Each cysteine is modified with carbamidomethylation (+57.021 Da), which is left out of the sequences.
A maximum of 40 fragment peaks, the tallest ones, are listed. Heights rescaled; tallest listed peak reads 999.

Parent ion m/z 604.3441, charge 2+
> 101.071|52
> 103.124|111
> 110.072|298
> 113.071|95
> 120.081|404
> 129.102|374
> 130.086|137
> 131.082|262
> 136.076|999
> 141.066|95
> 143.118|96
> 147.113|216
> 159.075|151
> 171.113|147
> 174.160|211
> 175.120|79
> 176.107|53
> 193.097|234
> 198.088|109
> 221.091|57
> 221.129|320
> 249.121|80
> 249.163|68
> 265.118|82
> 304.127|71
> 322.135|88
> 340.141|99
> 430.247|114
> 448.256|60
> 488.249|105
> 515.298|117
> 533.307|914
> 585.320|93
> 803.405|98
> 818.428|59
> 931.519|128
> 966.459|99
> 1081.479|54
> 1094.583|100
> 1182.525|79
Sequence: DSLSHLVPALR - tentative
Neutral mass: 1206.674 Da
Annotation: 110.072 [imm. H] | 175.120 [y1]

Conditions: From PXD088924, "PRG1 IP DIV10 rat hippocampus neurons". Sample source (organism): Rattus norvegicus. Experimental condition: material: primary hippocampal neurons, immunoprecipitate; time: 10 days in vitro. The protease used was trypsin. MS instrument: Q Exactive HF-X. Fragment peaks have been charge-reduced to 1+ wherever their charge could be determined.